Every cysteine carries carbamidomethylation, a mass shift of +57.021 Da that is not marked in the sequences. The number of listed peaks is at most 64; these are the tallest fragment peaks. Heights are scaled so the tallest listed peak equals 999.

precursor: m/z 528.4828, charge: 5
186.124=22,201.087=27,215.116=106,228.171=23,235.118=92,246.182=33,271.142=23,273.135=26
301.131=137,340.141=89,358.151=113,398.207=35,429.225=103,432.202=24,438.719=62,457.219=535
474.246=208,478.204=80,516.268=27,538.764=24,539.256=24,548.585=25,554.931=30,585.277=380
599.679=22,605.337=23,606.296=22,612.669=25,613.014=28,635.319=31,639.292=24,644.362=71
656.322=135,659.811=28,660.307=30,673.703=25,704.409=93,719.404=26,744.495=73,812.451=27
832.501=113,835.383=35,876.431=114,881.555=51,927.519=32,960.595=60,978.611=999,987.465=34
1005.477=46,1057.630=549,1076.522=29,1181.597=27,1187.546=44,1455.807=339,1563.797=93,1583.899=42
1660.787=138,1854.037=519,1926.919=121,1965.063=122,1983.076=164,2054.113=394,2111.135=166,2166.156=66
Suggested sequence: HYGVQAEGNVKPHQDPHKELVKK [very strong]
Modifications: none
Error: +0.0 ppm
Precursor neutral mass: 2637.378 Da
Stretches of unproven order: H1-Y2, N9-V10, P12-D15, K18-E19, L20-K23
Explained peaks: y8 = 978.611 | b4 = 457.219 | y16 = 1854.037 | y18 = 2054.113 | b5 = 585.277 | y12 = 1455.807 | y17 = 1983.076 | b15 = 1660.787 | b2 = 301.131 | b6 = 656.322 | y17-H2O = 1965.063 | b3 = 358.151 | a4 = 429.225 | internal-PHKELV = 704.409 | internal-PH = 235.118 | b3-H2O = 340.141 | internal-PHQD = 478.204 | y6 = 744.495 | y8-H2O = 960.595 | y7 = 881.555 | y13 = 1583.899 | y16^2+ = 927.519 | b19^2+ = 1076.522 | internal-AE = 201.087 | a2 = 273.135 | y12-H2O^2+ = 719.404 | b6-NH3 = 639.292 | internal-VK = 228.171 | internal-GNV = 271.142 | internal-PHKEL = 605.337 | y15^3+ = 599.679

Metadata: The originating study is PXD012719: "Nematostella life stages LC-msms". Sample source (organism): Nematostella vectensis. The protease here was trypsin. Which instrument? Q Exactive. The software merged each recognised isotope cluster into one peak at charge 1.